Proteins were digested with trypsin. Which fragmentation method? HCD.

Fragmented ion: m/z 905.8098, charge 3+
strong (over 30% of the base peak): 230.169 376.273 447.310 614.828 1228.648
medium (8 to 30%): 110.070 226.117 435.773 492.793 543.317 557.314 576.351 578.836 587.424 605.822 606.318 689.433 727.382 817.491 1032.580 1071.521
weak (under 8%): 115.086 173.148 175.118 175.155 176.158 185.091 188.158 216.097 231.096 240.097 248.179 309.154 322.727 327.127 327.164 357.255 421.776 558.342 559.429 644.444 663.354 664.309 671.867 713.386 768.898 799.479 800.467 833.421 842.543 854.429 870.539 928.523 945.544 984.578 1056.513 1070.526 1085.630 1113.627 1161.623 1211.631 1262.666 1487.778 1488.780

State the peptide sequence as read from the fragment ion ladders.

The precursor, m/z 905.8098 with charge state 3+, has neutral mass 2714.408 Da.

y ladder as read from the C-terminus, with water plus a proton (19.018) as the base:
y1 376.273: +357.255 = K(+229.16)
y2 447.310: +71.037 = A
y3 576.351: +129.041 = E
y4 689.433: +113.082 = L/I
y5 817.491: +128.058 = Q
y6 945.544: +128.053 = Q
y7 1032.580: +87.036 = S
y8 1161.623: +129.043 = E
y9 1262.666: +101.043 = T
y11 1487.778: +225.112 = possibly P + Q (order not shown)
Delta mass, final y ion to intact peptide (MH+): 1227.64 = an open gap

For the b series, read from the N-terminus and start from a proton (1.007):
b1 587.424: +586.417 = K(+229.16) with the terminal +229.16
b2 644.444: +57.020 = G
b4 870.539: +226.095 = possibly E + P (order not shown)
b5 984.578: +114.039 = N
b6 1113.627: +129.049 = E
b7 1228.648: +115.021 = D

Combined: (tmt)-K(tmt)G{226.095}NED{225.112}TESQQLEAK(tmt). These steps give only the mass of each gap. L is written for L/I.

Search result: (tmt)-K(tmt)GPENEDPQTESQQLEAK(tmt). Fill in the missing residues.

226.095: PE, 226.095 by calculation
225.112: PQ, 225.111 by calculation
The peptide's calculated mass is 2714.433 Da.

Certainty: 99%
Peaks accounted for: 376.273 -> y1, 447.310 -> y2, 576.351 -> y3, 689.433 -> y4, 817.491 -> y5, 945.544 -> y6, 1032.580 -> y7, 1161.623 -> y8, 1262.666 -> y9, 1487.778 -> y11, 587.424 -> b1, 644.444 -> b2, 322.727 -> b2++, 870.539 -> b4, 435.773 -> b4++, 984.578 -> b5, 492.793 -> b5++, 1113.627 -> b6, 557.314 -> b6++, 1228.648 -> b7, 614.828 -> b7++, 663.354 -> b8++, 727.382 -> b9++, 558.342 -> y3-H2O, 799.479 -> y5-H2O, 800.467 -> y5-NH3, 928.523 -> y6-NH3, 1211.631 -> b7-NH3, 605.822 -> b7-H2O++, 606.318 -> b7-NH3++, 768.898 -> b10-H2O++, 833.421 -> b11-H2O++, 559.429 -> a1, 842.543 -> a4, 1085.630 -> a6, 216.097 -> internal SQ, 226.117 -> internal PQ, 231.096 -> internal TE, 309.154 -> internal PQT-H2O, 327.164 -> internal PQT, 230.169 -> tag ion, 1488.780 -> y11 iso1